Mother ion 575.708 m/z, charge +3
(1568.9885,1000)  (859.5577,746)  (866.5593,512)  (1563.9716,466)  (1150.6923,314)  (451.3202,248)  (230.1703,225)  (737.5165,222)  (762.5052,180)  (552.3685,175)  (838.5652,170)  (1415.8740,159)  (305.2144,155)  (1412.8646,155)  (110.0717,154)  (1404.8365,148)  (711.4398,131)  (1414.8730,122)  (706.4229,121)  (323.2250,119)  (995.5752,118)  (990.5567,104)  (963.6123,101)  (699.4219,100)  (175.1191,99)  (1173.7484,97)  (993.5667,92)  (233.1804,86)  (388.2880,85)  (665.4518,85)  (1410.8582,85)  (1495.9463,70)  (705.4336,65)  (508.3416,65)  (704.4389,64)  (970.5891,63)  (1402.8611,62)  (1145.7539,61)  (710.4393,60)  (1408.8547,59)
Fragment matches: y(1) 451.3202 | y(2) 552.3685 | y(3) 665.4518 | y(4) 762.5052 | y(5) 859.5577 | b(1) 737.5165 | b(2) 866.5593 | b(3) 963.6123 | b(5) 1173.7484 | y(6)-H2O 970.5891 | a(2) 838.5652 | a(5) 1145.7539 | cleaved tag 305.2144
Peptide matches:
  [TMTpro]-K[TMTpro]EPPLTK[TMTpro] (confidence 99%)
PTMs: a TMTpro tag on the N-terminus, a TMTpro tag on K1 and a TMTpro tag on K7
Calculated monoisotopic mass: 1724.1018 Da
Explained intensity: 39%
Stretches of unproven order: none

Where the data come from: Sample origin: Python bivittatus. Sample details: material: heart ventricle tissue; mixed: pooled feeding timepoints (TMT multiplex). Protease for the digest: trypsin. Instrument for these spectra: Q Exactive HF-X. Fragment peaks have been charge-reduced to 1+ wherever their charge could be determined.